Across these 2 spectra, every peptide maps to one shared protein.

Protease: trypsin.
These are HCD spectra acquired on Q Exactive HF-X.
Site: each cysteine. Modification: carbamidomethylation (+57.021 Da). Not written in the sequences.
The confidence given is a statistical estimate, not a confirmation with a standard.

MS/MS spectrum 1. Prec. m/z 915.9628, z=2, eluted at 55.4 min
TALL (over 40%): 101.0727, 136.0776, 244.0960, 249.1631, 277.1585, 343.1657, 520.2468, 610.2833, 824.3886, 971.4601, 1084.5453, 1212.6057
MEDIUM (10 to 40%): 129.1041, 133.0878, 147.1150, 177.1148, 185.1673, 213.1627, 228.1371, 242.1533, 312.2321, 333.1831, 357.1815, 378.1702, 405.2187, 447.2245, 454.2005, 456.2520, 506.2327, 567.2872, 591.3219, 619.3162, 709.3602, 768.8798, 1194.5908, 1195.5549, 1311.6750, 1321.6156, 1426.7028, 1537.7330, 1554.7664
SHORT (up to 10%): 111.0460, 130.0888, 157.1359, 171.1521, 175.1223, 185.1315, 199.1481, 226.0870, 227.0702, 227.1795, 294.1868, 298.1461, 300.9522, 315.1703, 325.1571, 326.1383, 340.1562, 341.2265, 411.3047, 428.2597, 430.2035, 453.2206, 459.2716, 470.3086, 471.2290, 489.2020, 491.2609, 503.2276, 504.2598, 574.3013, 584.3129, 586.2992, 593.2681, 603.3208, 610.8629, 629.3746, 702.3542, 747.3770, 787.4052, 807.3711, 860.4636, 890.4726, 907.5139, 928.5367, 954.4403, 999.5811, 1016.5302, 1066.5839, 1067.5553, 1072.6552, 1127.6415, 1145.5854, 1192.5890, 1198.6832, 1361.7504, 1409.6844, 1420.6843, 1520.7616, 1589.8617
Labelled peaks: y1 147.12; y3 333.18; y4 447.22; y6 709.36; y7 824.39; y8 971.46; y9 1084.55; y10 1212.61; y11 1311.68; y12 1426.70; y13 1554.77; b2 277.16; b3 405.22; b4 520.25; b5 619.32; b6 747.38; b7 860.46; y1-H2O 129.10; y1-NH3 130.09; y3-H2O 315.17; y4-NH3 430.20; y5-NH3 593.27; y8-NH3 954.44; y10-H2O 1194.59; y12-NH3 1409.68; y13-H2O(2+) 768.88; a2 249.16; a5 591.32; int(VQ) 228.14; int(LQ) 242.15; int(QD) 244.10; int(QDV) 343.17; int(LQD) 357.18; int(DVY) 378.17; int(LQDV) 456.25; int(QDVQ) 471.23; immonium Q 101.07; immonium Y 136.08
Peptide call: YLQDVQLFDVYNGEK
Estimated confidence: 0.99

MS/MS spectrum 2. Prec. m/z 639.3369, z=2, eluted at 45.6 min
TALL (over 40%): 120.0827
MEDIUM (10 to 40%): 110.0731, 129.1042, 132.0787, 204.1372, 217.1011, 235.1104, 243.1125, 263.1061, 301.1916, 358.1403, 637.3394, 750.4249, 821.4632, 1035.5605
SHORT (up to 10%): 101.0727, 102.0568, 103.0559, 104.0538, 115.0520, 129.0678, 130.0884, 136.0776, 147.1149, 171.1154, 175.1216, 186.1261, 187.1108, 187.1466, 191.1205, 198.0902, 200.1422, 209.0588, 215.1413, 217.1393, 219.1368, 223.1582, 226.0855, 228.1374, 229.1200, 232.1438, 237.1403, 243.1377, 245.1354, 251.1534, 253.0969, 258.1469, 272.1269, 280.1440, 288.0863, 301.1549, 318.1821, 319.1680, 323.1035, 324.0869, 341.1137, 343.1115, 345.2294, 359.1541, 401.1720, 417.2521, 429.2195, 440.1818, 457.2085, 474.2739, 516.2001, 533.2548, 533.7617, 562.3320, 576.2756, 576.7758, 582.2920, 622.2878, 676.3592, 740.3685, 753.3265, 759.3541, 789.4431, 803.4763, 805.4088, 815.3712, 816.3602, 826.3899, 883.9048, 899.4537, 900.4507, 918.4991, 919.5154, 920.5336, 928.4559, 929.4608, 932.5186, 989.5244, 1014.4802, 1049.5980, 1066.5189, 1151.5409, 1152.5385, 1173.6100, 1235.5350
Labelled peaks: y1 175.12; y2 232.14; y3 345.23; y4 474.27; y5 637.34; y6 750.42; y7 821.46; y8 920.53; y9 1035.56; b2 243.11; b3 358.14; b4 457.21; b2-NH3 226.09; b3-NH3 341.11; b4-NH3 440.18; immonium Q 101.07; immonium E 102.06; immonium Y 136.08
Peptide call: NQDVALYEIGR
Estimated confidence: 0.99

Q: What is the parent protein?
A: Phenylalanine--tRNA ligase beta subunit (pheT, A0AAW8RFV6, Carnobacterium divergens).

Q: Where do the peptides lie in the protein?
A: NQDVALYEIGR (577-587), YLQDVQLFDVYNGEK (748-762).

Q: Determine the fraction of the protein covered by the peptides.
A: Coverage = 26/808 residues = 3%.